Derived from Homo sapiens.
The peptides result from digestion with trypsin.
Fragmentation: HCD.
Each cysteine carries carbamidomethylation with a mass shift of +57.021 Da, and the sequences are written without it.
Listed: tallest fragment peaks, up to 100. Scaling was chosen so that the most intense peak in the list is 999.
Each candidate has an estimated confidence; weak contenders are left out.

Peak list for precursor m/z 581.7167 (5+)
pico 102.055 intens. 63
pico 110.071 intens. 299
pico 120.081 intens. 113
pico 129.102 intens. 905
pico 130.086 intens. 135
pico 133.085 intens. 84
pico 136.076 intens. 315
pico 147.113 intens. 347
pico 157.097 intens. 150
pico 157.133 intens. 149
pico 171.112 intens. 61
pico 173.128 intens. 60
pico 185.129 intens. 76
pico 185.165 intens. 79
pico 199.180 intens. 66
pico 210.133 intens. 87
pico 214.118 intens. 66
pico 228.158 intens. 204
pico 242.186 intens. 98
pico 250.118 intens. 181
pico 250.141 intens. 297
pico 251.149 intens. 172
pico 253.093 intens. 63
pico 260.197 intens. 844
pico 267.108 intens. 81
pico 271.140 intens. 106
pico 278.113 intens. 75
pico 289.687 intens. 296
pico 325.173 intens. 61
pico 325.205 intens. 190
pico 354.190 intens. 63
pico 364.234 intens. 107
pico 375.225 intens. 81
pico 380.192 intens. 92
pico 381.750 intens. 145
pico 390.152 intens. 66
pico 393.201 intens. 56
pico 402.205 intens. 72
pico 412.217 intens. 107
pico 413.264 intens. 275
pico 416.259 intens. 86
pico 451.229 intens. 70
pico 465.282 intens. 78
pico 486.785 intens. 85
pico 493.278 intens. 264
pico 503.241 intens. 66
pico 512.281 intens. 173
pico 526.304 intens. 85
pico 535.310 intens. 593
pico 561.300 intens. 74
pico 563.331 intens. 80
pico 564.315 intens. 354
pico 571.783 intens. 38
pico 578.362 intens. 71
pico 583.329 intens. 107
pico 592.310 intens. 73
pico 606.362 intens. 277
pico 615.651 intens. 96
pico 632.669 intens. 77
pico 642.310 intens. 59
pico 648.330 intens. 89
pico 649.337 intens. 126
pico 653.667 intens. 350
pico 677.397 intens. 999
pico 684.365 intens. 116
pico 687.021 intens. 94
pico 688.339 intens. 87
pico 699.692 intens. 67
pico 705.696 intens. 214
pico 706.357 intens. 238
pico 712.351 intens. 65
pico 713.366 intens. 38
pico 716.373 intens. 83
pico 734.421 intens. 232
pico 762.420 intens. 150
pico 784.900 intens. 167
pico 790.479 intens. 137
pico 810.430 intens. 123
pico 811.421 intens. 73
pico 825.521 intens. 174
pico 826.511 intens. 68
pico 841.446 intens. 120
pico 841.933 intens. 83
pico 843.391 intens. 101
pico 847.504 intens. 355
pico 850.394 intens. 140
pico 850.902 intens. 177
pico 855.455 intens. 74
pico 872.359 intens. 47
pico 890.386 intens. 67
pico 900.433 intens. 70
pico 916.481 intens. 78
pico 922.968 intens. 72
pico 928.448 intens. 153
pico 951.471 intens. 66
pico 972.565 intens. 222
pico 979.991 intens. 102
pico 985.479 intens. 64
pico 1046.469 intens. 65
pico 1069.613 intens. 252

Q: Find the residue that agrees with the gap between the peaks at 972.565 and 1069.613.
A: It works out to 97.048, which fits proline (P) (residue mass 97.053).

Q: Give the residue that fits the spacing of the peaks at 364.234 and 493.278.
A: gap=129.044; residue=glutamate (E); residue mass=129.043

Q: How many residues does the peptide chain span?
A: The peptide is 25 residues long.

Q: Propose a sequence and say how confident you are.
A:
1. ILHEIALGVNYLHNM[Oxidation]TPPLLHHDLK: near certain

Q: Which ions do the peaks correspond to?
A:
E immonium	102.055
H immonium	110.071
y1-H2O	129.102
y1-NH3	130.086
Y immonium	136.076
y1	147.113
internal GV	157.097
internal IA-CO	157.133
internal LG	171.112
internal IA	185.129
a2	199.180
internal VN	214.118
y2-H2O	242.186
internal NY-CO	250.118
internal LH	251.149
internal HD	253.093
y2	260.197
internal HE	267.108
internal GVN	271.140
internal NY	278.113
y5++	325.173
b3	364.234
y3	375.225
internal LHE	380.192
internal HHD	390.152
internal HEIA	451.229
a4	465.282
y8++	486.785
b4	493.278
y4	512.281
y9-H2O++	526.304
y9++	535.310
y14+++	561.300
a5	578.362
b5	606.362
y15+++	615.651
y5	649.337
y16+++	653.667
b6	677.397
y18+++	705.696
y12++	716.373
y6	762.420
y13++	784.900
b7	790.479
y14++	841.446
b8	847.504
y15++	922.968
y8	972.565
y16++	979.991
y9	1069.613

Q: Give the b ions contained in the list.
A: b3, b4, b5, b6, b7 and b8.

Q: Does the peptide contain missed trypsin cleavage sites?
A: The peptide contains none.

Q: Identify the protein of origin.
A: Receptor-interacting serine/threonine-protein kinase 2 (RIPK2, O43353), residues 124 to 148.

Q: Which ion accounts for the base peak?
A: The peak at m/z 677.397 is assigned to b6, which represents the first 6 residues (ILHEIA), charge 1+.